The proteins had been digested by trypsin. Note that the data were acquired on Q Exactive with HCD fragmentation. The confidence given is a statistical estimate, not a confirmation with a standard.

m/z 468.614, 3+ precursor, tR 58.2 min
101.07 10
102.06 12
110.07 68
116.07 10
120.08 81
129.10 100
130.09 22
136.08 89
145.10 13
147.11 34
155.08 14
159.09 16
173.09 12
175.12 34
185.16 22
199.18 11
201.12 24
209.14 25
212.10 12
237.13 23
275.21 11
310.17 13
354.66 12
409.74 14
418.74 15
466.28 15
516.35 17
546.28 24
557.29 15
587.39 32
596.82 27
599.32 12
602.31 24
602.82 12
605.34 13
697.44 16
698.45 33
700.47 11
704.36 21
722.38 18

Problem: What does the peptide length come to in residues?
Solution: 12 residues long.

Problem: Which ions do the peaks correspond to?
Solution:
147.11,y_1+
275.21,y_2+
516.35,y_4+
587.39,y_5+
700.47,y_6+
557.29,b_5+
704.36,b_6+
129.10,y_1-H2O+
130.09,y_1-NH3+
101.07,imm. Q
102.06,imm. E
120.08,imm. F

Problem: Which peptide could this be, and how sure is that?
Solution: KIDEAFLAIQKK, confident, 99%

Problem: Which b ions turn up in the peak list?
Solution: b5 and b6.

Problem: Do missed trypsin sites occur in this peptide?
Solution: 2 (after K1 and K11).

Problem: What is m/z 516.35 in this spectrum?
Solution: The identity of the m/z 516.35 peak is y_4+: the last 4 residues (IQKK), charge 1+.

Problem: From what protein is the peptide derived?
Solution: C2H2-type domain-containing protein (NEMVEDRAFT_v1g243796, A7S9P2), residues 67 to 78.